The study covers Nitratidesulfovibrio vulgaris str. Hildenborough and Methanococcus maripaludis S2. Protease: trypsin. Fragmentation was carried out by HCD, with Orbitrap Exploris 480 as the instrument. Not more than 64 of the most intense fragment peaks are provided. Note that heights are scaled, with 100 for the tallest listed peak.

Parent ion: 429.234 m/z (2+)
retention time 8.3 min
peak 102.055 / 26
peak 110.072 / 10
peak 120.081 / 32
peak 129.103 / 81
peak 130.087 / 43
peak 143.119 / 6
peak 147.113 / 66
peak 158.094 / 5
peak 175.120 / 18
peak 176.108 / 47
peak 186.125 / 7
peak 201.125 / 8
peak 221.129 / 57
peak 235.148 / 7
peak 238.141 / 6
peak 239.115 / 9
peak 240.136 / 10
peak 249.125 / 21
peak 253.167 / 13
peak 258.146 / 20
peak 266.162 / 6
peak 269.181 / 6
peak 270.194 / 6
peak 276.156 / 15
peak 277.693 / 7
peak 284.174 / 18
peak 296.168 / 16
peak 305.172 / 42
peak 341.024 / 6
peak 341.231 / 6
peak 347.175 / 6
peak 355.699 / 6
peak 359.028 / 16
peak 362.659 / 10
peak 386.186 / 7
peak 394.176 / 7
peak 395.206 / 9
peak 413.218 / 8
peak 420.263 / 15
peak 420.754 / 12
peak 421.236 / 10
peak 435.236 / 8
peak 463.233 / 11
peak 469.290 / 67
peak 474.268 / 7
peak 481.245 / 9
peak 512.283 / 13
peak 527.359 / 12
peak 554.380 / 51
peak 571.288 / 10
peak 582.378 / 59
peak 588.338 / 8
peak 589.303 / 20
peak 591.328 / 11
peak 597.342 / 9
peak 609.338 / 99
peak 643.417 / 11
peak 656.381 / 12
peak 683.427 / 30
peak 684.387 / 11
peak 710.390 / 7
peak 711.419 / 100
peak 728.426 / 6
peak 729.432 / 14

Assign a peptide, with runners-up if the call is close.
FTPVEHK
Est. probability: 99%
Alternative assignments: n/a

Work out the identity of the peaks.
imm. E 102.06
imm. H 110.07
imm. F 120.08
y1-H2O 129.10
y1-NH3 130.09
y1 147.11
a2 221.13
b2 249.13
y2-H2O 266.16
y2 284.17
y5-H2O++ 296.17
y5++ 305.17
b6-H2O++ 347.18
y6++ 355.70
y3-H2O 395.21
y3 413.22
internal PVEH 463.23
y4 512.28
y5-H2O 591.33
y5 609.34
y6 710.39

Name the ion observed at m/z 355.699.
The annotation at m/z 355.699 is y6++, which stands for the last 6 residues (TPVEHK), charge 2+.

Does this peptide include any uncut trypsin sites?
None were missed.

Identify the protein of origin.
F420-dependent formate dehydrogenase 2 subunit alpha (fdhA2, F1SVN3, Methanococcus maripaludis), residues 546 to 552.